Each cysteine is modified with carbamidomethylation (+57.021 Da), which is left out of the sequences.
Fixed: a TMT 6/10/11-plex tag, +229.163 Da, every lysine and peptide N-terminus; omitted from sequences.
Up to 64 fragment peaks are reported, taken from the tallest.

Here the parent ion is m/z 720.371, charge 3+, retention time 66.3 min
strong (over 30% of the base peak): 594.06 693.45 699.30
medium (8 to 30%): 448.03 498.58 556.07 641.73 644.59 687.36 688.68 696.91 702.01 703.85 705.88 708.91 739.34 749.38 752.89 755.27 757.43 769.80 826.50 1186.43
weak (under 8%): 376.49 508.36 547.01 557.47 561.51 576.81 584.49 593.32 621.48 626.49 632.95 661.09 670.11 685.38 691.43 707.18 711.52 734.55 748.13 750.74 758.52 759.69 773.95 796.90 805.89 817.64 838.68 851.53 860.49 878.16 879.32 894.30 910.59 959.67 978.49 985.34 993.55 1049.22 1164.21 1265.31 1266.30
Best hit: DLVSIHTDGNEQLSVM[+15.9949]R
Est. probability: 99%
Molecular formula: C87[13C]4H152N25[15N]O32S
Bond coverage: 12 of 16
Protein: Echinoderm microtubule-associated protein-like 4 (EML4, Q9HC35)
Organism: Homo sapiens
Measured neutral mass: 2158.091 Da
Peaks accounted for: y4+ = 508.36; y5+ = 621.48; y6+ = 749.38; y12++ = 702.01; y15++ = 851.53; b3+ = 557.47; b4+ = 644.59; b5+ = 757.43; b6++ = 448.03; b7++ = 498.58; b8++ = 556.07; b9++ = 584.49; b10++ = 641.73; b11++ = 705.88; b12++ = 769.80; b13++ = 826.50; y7-H2O+ = 860.49; b5-H2O+ = 739.34; b11-H2O++ = 696.91

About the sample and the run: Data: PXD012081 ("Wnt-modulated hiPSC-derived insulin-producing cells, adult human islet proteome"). Organism(s): Homo sapiens. Conditions of this sample: run type: fraction series; material: hiPSC-derived pancreatic endocrine cells and adult pancreatic islets (mixed in TMT pool); extract: basic pH reversed-phase peptide fraction. The protease here was trypsin. Instrument and fragmentation method: Orbitrap Fusion, CID. Fragment tolerance: 0.5 m/z.